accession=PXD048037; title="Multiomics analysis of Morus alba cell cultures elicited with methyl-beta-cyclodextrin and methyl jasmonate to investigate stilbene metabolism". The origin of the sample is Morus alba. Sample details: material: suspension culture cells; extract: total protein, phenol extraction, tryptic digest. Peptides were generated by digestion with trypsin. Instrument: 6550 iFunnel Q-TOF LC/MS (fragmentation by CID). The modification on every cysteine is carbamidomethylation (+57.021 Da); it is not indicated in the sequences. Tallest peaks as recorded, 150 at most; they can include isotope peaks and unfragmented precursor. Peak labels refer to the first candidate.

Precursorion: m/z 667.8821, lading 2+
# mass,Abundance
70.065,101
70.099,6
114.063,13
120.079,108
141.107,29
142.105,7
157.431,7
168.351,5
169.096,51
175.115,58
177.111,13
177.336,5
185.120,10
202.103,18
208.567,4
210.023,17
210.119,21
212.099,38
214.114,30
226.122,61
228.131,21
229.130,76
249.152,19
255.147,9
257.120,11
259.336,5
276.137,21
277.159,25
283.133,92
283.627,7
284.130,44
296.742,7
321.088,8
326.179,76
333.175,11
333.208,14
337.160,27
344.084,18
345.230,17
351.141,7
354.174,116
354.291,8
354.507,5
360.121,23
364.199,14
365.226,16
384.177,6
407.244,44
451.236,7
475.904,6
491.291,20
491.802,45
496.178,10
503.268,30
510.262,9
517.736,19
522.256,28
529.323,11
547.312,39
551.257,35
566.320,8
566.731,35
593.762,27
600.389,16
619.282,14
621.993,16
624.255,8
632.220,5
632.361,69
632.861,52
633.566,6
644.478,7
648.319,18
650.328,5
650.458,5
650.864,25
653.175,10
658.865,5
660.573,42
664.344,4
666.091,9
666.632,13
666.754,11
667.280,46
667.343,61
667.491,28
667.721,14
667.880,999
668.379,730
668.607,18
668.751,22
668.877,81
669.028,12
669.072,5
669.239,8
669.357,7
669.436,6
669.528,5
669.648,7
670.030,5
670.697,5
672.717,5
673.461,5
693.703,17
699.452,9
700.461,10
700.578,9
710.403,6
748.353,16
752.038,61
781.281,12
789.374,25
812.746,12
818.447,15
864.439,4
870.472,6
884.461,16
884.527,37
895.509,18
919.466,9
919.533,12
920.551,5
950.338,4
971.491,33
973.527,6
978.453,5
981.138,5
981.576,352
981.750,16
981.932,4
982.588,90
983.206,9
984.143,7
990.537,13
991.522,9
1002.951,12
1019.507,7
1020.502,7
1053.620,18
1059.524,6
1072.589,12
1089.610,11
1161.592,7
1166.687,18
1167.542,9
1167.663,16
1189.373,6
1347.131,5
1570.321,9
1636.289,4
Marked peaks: 70.065 = P immonium | 169.096 = b2 | 226.122 = b3 | 229.130 = y2-NH3 | 345.230 = y3 | 354.174 = b5 | 407.244 = y8++ | 451.236 = b6 | 491.291 = y10++ | 600.389 = y6 | 619.282 = b8-NH3 | 632.361 = y14++ | 632.861 = y14++ isotope | 658.865 = prec-H2O++ | 667.880 = prec++ | 668.379 = prec++ isotope | 668.877 = prec++ 2nd isotope | 699.452 = y7 | 789.374 = b10-NH3 | 884.527 = y9 | 973.527 = b12-NH3 | 981.576 = y10 | 990.537 = b12 | 1072.589 = b13-NH3 | 1089.610 = b13 | 1166.687 = y13
Candidate: APGGAPANVAIAVAR (0.99)
Theoretical neutral mass: 1333.7466 Da
Precursor mass error: +2.3 ppm
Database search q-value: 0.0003
Source protein: fructokinase (L484_003616, W9RP12)
Position in protein: 42-56
Observed mass: 1333.750 Da